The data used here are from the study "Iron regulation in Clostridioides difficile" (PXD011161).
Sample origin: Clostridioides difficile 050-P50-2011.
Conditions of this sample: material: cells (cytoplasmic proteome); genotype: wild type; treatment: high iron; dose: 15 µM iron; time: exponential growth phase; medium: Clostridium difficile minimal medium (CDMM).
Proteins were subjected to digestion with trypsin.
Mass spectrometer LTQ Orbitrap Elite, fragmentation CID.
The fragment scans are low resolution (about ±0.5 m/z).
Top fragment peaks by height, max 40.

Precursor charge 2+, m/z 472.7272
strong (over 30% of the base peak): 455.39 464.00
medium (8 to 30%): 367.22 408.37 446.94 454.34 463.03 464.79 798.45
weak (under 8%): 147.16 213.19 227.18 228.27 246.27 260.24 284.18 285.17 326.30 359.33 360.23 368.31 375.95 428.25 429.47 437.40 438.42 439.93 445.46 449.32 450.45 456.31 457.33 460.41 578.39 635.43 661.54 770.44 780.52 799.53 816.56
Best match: ERYEGYK
Assignment confidence: highly likely, 90%
Modified residues: none
Chemical formula: C42H61N11O14
Theoretical neutral mass: 943.4399 Da
Explained intensity: 47%
Labelled peaks:
ion	m/z
y1	147.16
y3	367.22
y3 M+1	368.31
y6++	408.37
b3	449.32
p-H2O++	464.00
b4	578.39
b5	635.43
a6	770.44
b6-H2O	780.52
b6	798.45
b6 M+1	799.53